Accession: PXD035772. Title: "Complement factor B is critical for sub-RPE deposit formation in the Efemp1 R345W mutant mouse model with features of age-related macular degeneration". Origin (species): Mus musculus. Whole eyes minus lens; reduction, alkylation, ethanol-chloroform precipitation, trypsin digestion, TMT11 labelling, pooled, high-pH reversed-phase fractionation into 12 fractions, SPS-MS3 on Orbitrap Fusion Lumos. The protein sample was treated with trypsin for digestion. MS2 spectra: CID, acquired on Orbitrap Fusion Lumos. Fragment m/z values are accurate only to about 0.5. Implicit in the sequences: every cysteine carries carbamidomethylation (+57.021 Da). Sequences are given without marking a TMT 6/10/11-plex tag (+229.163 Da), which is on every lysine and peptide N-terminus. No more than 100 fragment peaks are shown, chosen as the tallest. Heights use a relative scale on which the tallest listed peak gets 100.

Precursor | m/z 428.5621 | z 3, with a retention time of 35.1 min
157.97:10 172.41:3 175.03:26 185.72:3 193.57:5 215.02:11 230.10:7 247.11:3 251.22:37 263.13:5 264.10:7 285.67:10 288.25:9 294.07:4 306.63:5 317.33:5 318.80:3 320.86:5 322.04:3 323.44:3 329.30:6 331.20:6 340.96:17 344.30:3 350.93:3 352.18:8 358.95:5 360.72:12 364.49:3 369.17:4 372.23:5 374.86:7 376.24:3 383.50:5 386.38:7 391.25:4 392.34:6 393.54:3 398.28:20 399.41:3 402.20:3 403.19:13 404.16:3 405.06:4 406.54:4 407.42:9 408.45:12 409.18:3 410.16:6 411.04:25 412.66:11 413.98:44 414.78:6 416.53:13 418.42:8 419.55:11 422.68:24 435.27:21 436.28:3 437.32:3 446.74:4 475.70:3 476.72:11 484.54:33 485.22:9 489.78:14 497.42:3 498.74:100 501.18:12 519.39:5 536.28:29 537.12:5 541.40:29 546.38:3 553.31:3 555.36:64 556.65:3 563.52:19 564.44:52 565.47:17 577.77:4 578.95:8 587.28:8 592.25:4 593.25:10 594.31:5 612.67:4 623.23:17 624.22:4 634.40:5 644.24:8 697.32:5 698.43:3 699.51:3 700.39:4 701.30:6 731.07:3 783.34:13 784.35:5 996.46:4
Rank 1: RDCSTFLR
Confidence in the match: firm, 99%
Modifications: only the fixed ones
Chemical formula: C51[13C]4H91N16[15N]O16S
Monoisotopic mass: 1282.6655 Da
Error: -0.8 ppm
Share of listed intensity explained: 37%
Bonds covered: 6 of 7
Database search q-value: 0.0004
Taxon: Mus musculus
Precursor neutral mass: 1282.664 Da
Residues the ladder does not order: R1-D2
Ions assigned: 175.03 y1, 251.22 b2++, 288.25 y2, 422.68 precursor-H2O+++, 435.27 y3, 436.28 y3 isotope, 489.78 b6-H2O++, 498.74 b6++, 501.18 b2, 536.28 y4, 537.12 y4 isotope, 555.36 b7++, 623.23 y5, 624.22 y5 isotope, 644.24 b3-NH3, 783.34 y6, 784.35 y6 isotope, 996.46 b6